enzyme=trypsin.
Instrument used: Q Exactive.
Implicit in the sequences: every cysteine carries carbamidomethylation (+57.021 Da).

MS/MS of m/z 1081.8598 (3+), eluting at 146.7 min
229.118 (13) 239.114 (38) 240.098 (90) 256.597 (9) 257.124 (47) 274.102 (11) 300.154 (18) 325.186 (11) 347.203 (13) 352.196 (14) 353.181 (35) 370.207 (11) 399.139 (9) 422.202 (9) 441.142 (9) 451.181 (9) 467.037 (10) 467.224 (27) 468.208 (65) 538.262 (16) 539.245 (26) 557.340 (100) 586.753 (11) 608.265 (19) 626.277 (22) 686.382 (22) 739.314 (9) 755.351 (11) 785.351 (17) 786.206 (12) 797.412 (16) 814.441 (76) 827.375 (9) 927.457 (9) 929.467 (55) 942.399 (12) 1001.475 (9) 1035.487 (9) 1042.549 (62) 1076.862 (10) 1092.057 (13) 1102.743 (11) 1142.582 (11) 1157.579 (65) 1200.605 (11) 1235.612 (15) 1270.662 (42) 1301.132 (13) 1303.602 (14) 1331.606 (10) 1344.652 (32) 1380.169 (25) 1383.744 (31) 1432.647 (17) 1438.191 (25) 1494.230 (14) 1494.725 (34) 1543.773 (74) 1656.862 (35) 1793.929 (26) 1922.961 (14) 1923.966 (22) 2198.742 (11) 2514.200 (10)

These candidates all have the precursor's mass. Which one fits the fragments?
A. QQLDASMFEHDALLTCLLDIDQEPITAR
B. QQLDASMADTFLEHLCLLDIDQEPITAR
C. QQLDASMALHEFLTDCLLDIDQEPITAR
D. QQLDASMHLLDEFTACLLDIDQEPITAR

B
b and y ion matches: 17 for A, 22 for B, 17 for C and 17 for D.

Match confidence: confident
Fragment annotation:
ion	m/z
internal LD	229.118
b2-H2O	239.114
b2-NH3	240.098
b2	257.124
internal DAS	274.102
internal LDA	300.154
y3	347.203
b3-H2O	352.196
b3-NH3	353.181
b3	370.207
b4-H2O	467.224
b4-NH3	468.208
b5-H2O	538.262
b5-NH3	539.245
y5	557.340
b6-NH3	626.277
y6	686.382
b14-H2O 2+	785.351
y7-NH3	797.412
y7	814.441
b8-H2O	827.375
y8	929.467
b9-H2O	942.399
b18-NH3 2+	1035.487
y9	1042.549
y18 2+	1092.057
y19 2+	1142.582
y10	1157.579
y21 2+	1235.612
y11	1270.662
y22 2+	1301.132
b12-H2O	1303.602
y23 2+	1344.652
y24 2+	1380.169
y12	1383.744
b13-H2O	1432.647
y26 2+	1494.230
y26 2+ isotope	1494.725
y13	1543.773
y14	1656.862
y15	1793.929
y16	1922.961
y16 isotope	1923.966